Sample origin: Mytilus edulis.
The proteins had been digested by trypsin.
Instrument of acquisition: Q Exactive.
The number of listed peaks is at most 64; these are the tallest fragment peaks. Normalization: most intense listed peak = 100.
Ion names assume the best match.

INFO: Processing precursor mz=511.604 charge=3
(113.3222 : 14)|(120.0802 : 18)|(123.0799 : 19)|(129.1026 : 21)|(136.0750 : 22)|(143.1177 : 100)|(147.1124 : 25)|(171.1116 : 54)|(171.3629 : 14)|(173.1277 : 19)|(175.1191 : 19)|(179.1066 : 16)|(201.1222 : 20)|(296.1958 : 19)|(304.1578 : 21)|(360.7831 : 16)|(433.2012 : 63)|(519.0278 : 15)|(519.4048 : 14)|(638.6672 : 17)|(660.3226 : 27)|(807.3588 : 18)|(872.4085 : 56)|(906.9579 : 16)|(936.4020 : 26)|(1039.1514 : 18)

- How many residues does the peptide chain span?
  13 residues.

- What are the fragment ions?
  175.1191 → y1
304.1578 → y2
433.2012 → y3
660.3226 → y5
807.3588 → y6
936.4020 → y7
171.1116 → b2
872.4085 → y7-64
143.1177 → a2
173.1277 → LS-28 internal
201.1222 → LS internal

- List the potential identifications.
  GILSLLEM[+15.9949]NLEER - confident, 99%

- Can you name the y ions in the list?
  y1, y2, y3, y5, y6 and y7.